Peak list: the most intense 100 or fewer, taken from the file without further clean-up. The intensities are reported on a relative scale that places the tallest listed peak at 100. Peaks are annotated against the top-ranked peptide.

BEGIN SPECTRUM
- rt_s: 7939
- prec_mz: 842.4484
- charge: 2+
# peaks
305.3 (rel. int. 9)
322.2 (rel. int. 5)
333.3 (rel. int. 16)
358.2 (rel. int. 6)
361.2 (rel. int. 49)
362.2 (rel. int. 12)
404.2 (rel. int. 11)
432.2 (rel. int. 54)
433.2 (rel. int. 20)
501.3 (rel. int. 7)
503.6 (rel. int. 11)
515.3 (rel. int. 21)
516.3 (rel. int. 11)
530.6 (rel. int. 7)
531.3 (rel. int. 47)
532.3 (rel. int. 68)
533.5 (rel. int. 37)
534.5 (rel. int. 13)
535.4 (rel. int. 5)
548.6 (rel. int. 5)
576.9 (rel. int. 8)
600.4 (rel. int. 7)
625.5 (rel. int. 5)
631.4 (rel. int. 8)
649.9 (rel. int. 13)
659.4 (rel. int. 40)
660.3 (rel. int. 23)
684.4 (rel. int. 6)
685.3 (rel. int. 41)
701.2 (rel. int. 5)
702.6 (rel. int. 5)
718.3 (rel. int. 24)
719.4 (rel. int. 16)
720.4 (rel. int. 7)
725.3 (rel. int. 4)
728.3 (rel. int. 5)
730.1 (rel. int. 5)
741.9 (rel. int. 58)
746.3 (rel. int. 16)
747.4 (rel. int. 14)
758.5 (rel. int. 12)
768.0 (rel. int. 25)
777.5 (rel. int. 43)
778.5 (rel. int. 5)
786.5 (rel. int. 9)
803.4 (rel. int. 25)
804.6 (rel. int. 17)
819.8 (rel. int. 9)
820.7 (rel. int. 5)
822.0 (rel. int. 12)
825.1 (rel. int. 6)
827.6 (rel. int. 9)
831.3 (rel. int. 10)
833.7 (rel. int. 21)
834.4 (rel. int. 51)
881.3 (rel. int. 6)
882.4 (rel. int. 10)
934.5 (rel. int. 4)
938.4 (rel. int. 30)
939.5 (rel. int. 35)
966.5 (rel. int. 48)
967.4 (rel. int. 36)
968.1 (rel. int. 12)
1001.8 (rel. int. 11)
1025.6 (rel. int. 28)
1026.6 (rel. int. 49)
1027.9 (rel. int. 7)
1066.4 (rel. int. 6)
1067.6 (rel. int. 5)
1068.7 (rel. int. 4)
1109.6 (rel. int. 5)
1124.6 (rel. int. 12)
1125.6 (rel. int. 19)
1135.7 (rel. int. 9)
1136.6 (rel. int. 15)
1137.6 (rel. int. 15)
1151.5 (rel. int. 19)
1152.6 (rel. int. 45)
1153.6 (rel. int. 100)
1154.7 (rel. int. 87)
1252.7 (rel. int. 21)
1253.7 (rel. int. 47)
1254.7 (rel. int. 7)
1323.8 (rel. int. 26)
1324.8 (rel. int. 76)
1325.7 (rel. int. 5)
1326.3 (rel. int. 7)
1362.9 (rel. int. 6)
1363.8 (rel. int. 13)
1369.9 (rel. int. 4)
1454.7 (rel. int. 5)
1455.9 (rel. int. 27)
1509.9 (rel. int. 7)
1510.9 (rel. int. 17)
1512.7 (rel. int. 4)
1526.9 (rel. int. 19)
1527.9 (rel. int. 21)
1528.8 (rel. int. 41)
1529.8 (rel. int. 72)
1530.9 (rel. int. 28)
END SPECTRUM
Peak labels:
- 322.2: y2
- 532.3: y4
- 718.3: y5
- 938.4: y7
- 1025.6: y8
- 1153.6: y9
- 1252.7: y10
- 1323.8: y11
- 361.2: b1
- 432.2: b2
- 531.3: b3
- 659.4: b4
- 746.3: b5
- 803.4: b6
- 966.5: b7
- 1152.6: b8
- 1509.9: b11
- 515.3: y4-NH3
- 1136.6: y9-NH3
- 728.3: b5-H2O
- 786.5: b6-NH3
- 333.3: a1
- 404.2: a2
- 631.4: a4
- 1124.6: a8
- 833.7: prec-H2O(2+)
- 362.2: b1 isotope
- 433.2: b2 isotope
- 967.4: b7 isotope
- 1154.7: y9 isotope
Proposed peptide: [+229.1629]-MAVQSGYWPLFR
Est. probability: 0.99
Mods: a TMT 6/10/11-plex tag on the N-terminus
Elemental formula: C77[13C]4H119N18[15N]O18S
Monoisotopic mass: 1682.8806 Da
Mass error: +1.0 ppm
Protein's organism: Paratrimastix pyriformis
Precursor neutral mass: 1682.882 Da
Order not shown by the fragments: P9-L10

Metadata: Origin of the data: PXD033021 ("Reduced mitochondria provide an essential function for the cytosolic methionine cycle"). The specimen is from Paratrimastix pyriformis. Conditions of this sample: material: cells; tmt channels: differential centrifugation subcellular fractions (LOPIT). Proteolysis: trypsin. The fragmentation method was CID, and the measurements were made on Orbitrap Fusion. Fragment tolerance: 0.5 m/z.